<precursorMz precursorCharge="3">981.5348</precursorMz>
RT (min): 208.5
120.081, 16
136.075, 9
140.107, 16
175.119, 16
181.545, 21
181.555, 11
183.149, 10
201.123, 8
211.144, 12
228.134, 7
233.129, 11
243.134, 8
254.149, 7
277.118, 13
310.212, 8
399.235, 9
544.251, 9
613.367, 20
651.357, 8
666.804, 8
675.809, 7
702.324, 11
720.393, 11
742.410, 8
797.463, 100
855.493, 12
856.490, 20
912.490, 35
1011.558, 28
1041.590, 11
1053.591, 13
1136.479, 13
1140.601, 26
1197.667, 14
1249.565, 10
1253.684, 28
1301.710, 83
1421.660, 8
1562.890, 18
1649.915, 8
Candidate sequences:
1) VLK[Propionyl]NNIDSIFEVGGVPYSVLEPVLER, probability 30%
2) something unlisted, probability 70%
Precursor neutral mass: 2941.583 Da
Peak identities:
| m/z | ion |
|---|---|
| 175.119 | y1 |
| 613.367 | y5 |
| 742.410 | y6 |
| 855.493 | y7 |
| 1041.590 | y9 |
| 1301.710 | y11 |
| 651.357 | y11++ |
| 1053.591 | b9 |
| 399.235 | y3-H2O |
| 720.393 | y13-H2O++ |
| 254.149 | internal GVP |
| 310.212 | internal PVL |
| 120.081 | imm. F |
| 136.075 | imm. Y |

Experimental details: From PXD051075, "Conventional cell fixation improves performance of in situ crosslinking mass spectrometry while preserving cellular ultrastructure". The study covers Escherichia coli and Homo sapiens. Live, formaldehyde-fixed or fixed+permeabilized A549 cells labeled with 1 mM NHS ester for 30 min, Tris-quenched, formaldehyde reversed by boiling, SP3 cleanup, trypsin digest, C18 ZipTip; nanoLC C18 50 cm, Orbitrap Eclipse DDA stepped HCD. Sample conditions: strain: A549; material: cells; treatment: 4% formaldehyde fixation; dose: 1 mM labeling reagent; time: 30 min labeling; medium: Ham's F-12K with 10% FBS. Enzyme: trypsin. Acquisition details: instrument Orbitrap Eclipse, fragmentation HCD.